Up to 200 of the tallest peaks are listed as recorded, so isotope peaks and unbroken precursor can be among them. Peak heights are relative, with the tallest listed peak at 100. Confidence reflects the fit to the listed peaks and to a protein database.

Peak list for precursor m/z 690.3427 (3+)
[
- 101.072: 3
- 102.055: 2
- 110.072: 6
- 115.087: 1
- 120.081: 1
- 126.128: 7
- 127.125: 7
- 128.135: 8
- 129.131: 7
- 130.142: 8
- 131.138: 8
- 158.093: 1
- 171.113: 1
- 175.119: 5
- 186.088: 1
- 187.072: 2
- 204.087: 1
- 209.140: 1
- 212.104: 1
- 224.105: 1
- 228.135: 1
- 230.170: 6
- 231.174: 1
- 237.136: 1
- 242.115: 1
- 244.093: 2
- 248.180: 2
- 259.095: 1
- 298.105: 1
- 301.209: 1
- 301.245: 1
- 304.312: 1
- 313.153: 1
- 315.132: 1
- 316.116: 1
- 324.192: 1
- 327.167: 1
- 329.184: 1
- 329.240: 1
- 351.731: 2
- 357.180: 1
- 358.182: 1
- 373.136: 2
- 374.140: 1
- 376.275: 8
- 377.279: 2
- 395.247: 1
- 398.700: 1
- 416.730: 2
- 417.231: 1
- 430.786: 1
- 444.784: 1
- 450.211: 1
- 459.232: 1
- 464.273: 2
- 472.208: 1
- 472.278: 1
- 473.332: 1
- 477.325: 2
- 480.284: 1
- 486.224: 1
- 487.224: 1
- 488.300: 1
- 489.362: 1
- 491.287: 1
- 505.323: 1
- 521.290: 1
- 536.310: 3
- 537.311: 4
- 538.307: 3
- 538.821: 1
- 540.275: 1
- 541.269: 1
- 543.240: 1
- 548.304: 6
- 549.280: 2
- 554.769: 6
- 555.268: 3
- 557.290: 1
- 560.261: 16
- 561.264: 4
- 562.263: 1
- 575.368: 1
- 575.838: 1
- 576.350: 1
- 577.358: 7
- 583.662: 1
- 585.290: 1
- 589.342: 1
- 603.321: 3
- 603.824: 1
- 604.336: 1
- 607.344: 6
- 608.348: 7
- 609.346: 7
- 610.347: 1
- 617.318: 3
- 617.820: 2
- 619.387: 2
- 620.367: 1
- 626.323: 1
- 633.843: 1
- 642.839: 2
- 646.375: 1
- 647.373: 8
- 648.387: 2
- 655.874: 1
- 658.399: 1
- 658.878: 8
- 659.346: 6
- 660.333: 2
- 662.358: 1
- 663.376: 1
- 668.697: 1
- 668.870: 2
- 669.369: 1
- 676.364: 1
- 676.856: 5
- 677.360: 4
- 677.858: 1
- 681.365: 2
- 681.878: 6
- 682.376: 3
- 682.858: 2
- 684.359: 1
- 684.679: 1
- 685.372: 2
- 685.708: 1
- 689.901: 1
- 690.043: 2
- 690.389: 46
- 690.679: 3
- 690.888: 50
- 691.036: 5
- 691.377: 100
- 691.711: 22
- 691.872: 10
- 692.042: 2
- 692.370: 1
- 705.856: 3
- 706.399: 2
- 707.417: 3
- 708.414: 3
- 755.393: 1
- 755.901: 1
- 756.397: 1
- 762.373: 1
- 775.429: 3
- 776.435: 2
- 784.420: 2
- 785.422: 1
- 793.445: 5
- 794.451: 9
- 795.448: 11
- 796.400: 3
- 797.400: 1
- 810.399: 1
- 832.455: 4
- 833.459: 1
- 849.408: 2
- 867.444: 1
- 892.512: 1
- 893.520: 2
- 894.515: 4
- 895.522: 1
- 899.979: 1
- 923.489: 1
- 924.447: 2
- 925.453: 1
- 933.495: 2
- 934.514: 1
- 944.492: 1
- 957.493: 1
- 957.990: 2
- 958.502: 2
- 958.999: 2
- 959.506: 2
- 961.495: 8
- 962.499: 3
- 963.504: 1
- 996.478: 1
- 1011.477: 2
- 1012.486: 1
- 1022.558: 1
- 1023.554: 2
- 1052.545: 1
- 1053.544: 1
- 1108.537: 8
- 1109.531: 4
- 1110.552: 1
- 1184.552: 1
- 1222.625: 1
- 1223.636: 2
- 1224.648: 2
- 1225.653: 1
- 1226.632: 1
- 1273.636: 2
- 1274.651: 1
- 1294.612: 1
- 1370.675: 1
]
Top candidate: (tmt)-GGFGVQGEPSGAHVPC(cam)QR - firm
Elemental formula: C85[13C]4H138N27[15N]O27S
Precursor mass error: -2.4 ppm
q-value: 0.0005
From protein: KH and NYN domain containing (Khnyn, A0ABK0LZS8)
Residues the ladder does not order: G1-F3, G11-A12, P15-Q17
What each peak is: 560.261 is y4 | 128.135 is reporter ion | 647.373 is b5 | 961.495 is b8 | 1108.537 is y10 | 131.138 is reporter ion | 130.142 is reporter ion | 129.131 is reporter ion | 126.128 is reporter ion | 127.125 is reporter ion | 230.170 is tag ion | 110.072 is imm H | 554.769 is y10^2 | 548.304 is b4 | 175.119 is y1 | 561.264 is y4 M+1 | 1109.531 is y10 M+1 | 832.455 is b7 | 962.499 is b8 M+1 | 555.268 is y10^2 M+1 | 705.856 is b13^2 | 775.429 is b6 | 796.400 is y6 | 101.072 is imm Q | 549.280 is internal-PSGAHV | 102.055 is imm E | 933.495 is a8 | 1011.477 is y9 | 1273.636 is b12 | 924.447 is y8 | 776.435 is b6 M+1 | 684.679 is p-17^3 | 797.400 is y6 M+1 | 1294.612 is y12 | 491.287 is b3 | 755.393 is b14^2 | 450.211 is internal-PSGAH | 833.459 is b7 M+1 | 398.700 is y6^2 | 313.153 is internal-PSGA | 562.263 is y4 M+2 | 120.081 is imm F | 315.132 is internal-QGE | 925.453 is y8 M+1 | 543.240 is y4-17 | 231.174 is tag ion M+1 | 1012.486 is y9 M+1 | 242.115 is internal-PSG | 756.397 is b14^2 M+2 | 224.105 is internal-PSG-18 | 755.901 is b14^2 M+1 | 963.504 is b8 M+2 | 158.093 is y1-17

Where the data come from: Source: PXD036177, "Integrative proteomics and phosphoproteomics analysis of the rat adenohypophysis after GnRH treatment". Source species: Rattus norvegicus. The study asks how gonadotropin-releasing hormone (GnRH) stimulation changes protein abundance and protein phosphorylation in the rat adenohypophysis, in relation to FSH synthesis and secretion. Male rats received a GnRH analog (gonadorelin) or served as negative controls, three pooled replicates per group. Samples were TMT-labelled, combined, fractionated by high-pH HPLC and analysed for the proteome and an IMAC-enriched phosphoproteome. Conditions of this sample: material: adenohypophysis; multiplexed conditions: negative control and GnRH (gonadorelin) treated. Proteins were cut into peptides with trypsin. These are HCD spectra acquired on Q Exactive HF.